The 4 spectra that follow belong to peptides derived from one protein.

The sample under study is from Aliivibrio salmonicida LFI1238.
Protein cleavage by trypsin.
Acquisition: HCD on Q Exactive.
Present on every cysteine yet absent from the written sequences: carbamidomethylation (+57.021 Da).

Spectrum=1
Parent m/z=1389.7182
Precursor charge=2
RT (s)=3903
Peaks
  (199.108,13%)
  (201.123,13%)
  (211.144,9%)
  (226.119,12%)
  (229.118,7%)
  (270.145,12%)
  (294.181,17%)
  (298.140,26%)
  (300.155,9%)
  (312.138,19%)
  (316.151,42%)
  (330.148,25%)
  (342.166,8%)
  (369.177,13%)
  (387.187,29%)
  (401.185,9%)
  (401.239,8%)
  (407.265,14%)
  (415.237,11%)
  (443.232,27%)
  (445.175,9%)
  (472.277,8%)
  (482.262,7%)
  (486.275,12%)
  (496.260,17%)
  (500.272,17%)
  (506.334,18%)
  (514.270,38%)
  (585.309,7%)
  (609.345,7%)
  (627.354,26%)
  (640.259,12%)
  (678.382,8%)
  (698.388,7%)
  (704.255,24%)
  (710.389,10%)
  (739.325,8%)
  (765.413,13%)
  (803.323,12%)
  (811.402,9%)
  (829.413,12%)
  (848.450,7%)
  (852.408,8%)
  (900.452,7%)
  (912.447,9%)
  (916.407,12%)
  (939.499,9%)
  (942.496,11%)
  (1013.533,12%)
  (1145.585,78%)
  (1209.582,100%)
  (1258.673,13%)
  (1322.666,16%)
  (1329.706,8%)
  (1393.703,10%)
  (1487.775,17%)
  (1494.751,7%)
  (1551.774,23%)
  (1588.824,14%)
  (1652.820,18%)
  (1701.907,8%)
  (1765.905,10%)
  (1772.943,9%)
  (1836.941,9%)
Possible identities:
#1 LSDLAPTMLALTGTAIPAEM(+15.99)SGDVLFK (almost certain)
Ions assigned: 199.108 = int PT, 201.123 = b_2, 211.144 = int IP, 229.118 = int DL, 270.145 = int APT, 294.181 = y_2, 298.140 = b_3-H2O, 300.155 = int DLA, 312.138 = int PTM-H2O, 316.151 = b_3, 330.148 = int PTM, 387.187 = int SDLA, 401.185 = int APTM, 407.265 = y_3, 443.232 = int PTML, 445.175 = int PAEM(+15.99), 472.277 = a_5, 482.262 = b_5-H2O, 500.272 = b_5, 506.334 = y_4, 514.270 = int PTMLA, 627.354 = int PTMLAL, 678.382 = y_6, 765.413 = y_7, 811.402 = b_8-H2O, 829.413 = b_8, 848.450 = y_8-CH4SO, 912.447 = y_8, 942.496 = b_9, 1013.533 = b_10, 1145.585 = y_11-CH4SO, 1209.582 = y_11, 1258.673 = y_12-CH4SO, 1322.666 = y_12, 1329.706 = y_13-CH4SO, 1393.703 = y_13, 1487.775 = y_15-CH4SO, 1494.751 = y_14, 1551.774 = y_15, 1588.824 = y_16-CH4SO, 1652.820 = y_16, 1701.907 = y_17-CH4SO, 1765.905 = y_17, 1772.943 = y_18-CH4SO, 1836.941 = y_18

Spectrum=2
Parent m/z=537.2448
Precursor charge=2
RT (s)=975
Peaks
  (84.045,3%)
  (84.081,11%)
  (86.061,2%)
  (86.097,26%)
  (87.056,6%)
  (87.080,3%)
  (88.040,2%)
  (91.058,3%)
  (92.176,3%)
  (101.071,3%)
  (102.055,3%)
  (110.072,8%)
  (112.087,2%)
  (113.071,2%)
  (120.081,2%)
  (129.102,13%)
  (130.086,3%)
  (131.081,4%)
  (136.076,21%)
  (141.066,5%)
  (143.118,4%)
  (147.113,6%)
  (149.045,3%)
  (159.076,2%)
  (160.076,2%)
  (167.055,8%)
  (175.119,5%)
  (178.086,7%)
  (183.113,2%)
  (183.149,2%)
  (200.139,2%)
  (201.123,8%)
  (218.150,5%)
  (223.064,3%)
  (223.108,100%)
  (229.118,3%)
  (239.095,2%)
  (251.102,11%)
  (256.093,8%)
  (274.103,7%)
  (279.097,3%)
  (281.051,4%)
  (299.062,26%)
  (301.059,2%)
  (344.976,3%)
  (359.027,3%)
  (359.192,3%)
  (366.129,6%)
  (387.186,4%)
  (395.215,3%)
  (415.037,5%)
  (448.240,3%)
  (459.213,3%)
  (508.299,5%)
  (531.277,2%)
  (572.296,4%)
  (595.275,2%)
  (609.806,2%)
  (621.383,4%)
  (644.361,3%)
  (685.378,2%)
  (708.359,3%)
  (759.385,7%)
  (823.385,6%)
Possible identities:
#1 SYDLM(+15.99)TEAK (almost certain)
Ions assigned: 84.045 = imm(E-H2O), 84.081 = imm(K-NH3), 86.097 = imm(L/I), 88.040 = imm(D), 102.055 = imm(E), 129.102 = y_1-H2O, 130.086 = y_1-NH3, 136.076 = imm(Y), 147.113 = y_1, 200.139 = y_2-H2O, 201.123 = y_2-NH3, 218.150 = y_2, 223.108 = a_2, 229.118 = int DL, 251.102 = b_2, 279.097 = int YD, 366.129 = b_3, 448.240 = y_4, 531.277 = y_5-CH4SO, 595.275 = y_5, 644.361 = y_6-CH4SO, 708.359 = y_6, 759.385 = y_7-CH4SO, 823.385 = y_7
Probable second peptide in the scan: GTDIILHM(+15.99)R (2+), giving 159.076 = b_2, 175.119 = y_1, 274.103 = b_3, 387.186 = b_4, 459.213 = y_3, 572.296 = y_4, 685.378 = y_5

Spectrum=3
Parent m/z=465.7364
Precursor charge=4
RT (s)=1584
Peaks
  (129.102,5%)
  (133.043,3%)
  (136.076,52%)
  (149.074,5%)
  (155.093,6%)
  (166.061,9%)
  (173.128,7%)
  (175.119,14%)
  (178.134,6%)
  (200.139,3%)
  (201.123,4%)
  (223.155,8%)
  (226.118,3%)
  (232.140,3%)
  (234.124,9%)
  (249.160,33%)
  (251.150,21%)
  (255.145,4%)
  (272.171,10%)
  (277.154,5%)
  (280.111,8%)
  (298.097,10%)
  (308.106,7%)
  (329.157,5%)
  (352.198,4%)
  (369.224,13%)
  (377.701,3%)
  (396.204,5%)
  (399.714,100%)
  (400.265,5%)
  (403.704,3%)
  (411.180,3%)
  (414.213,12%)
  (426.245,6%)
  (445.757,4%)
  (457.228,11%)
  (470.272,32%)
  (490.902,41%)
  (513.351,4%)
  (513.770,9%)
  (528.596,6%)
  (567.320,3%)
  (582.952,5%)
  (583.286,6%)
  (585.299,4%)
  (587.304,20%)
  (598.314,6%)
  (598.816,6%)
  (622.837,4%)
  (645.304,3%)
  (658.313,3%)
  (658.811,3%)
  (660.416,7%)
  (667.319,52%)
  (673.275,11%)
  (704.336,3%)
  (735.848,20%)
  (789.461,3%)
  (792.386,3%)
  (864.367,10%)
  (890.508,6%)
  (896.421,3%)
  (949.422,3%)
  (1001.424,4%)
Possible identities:
#1 IYLHCFLDGRDTPPR (almost certain)
Ions assigned: 133.043 = imm(C(cam)), 136.076 = imm(Y), 175.119 = y_1, 223.155 = int LH-CO, 249.160 = a_2, 251.150 = int LH, 255.145 = y_2-NH3, 272.171 = y_2, 277.154 = b_2, 280.111 = int CF-CO, 298.097 = int HC, 308.106 = int CF, 329.157 = int DGR, 352.198 = y_3-NH3, 369.224 = y_3, 399.714 = y_7++, 411.180 = int LHC, 414.213 = int YLH, 457.228 = y_8++, 470.272 = y_4, 490.902 = y_12+++, 513.770 = y_9++, 528.596 = y_13+++, 582.952 = y_14+++, 583.286 = y_14+++ M+1, 585.299 = y_5, 587.304 = y_10++, 658.313 = y_11-H2O++, 658.811 = y_11-NH3++, 667.319 = y_11++, 735.848 = y_12++, 792.386 = y_13++, 896.421 = y_8-NH3
Probable second peptide in the scan: MQGSVTEFLKPR (3+), giving 400.265 = y_3, 513.351 = y_4, 660.416 = y_5, 789.461 = y_6, 890.508 = y_7

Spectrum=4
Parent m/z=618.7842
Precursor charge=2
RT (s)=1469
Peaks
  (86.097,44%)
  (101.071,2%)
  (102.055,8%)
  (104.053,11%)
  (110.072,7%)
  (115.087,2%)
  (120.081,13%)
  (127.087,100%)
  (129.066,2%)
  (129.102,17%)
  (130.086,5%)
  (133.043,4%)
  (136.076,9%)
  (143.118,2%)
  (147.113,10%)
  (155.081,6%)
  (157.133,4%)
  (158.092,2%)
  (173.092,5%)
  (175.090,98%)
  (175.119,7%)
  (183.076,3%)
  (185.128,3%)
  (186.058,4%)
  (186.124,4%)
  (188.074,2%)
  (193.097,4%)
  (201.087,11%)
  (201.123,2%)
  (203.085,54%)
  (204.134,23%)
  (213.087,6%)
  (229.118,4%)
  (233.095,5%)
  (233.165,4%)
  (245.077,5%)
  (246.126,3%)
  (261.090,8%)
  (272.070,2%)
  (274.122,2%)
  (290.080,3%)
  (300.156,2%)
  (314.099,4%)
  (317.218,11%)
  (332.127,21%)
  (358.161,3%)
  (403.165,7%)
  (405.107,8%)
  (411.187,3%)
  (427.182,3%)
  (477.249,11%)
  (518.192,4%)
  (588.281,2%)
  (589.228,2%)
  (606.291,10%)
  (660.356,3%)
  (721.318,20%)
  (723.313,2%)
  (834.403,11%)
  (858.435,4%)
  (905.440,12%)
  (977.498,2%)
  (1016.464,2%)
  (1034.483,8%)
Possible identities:
#1 AMEALDECIGK (almost certain)
Ions assigned: 86.097 = imm(L/I), 102.055 = imm(E), 104.053 = imm(M), 129.102 = y_1-H2O, 130.086 = y_1-NH3, 133.043 = imm(C(cam)), 147.113 = y_1, 157.133 = int AL-CO, 173.092 = int EA-CO, 175.090 = a_2, 183.076 = int EA-H2O, 185.128 = int AL, 186.124 = y_2-H2O, 201.087 = int EA, 201.123 = int LD-CO, 203.085 = b_2, 204.134 = y_2, 229.118 = int LD, 233.095 = int ME-CO, 245.077 = int DE, 246.126 = int CI-CO, 261.090 = int ME, 272.070 = int EC-H2O, 274.122 = int CI, 290.080 = int EC, 300.156 = int ALD, 317.218 = y_3, 332.127 = b_3, 358.161 = int LDE, 403.165 = b_4, 405.107 = int DEC, 477.249 = y_4, 518.192 = int LDEC, 588.281 = y_5-H2O, 606.291 = y_5, 721.318 = y_6, 834.403 = y_7, 905.440 = y_8, 1016.464 = y_9-H2O, 1034.483 = y_9

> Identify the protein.
2,3-bisphosphoglycerate-independent phosphoglycerate mutase (gpmI, B6EHF5).

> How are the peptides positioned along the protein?
IYLHCFLDGRDTPPR (151-165), SYDLMTEAK (208-216), AMEALDECIGK (421-431), LSDLAPTMLALTGTAIPAEMSGDVLFK (490-516).

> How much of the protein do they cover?
Coverage = 62/516 residues = 12%.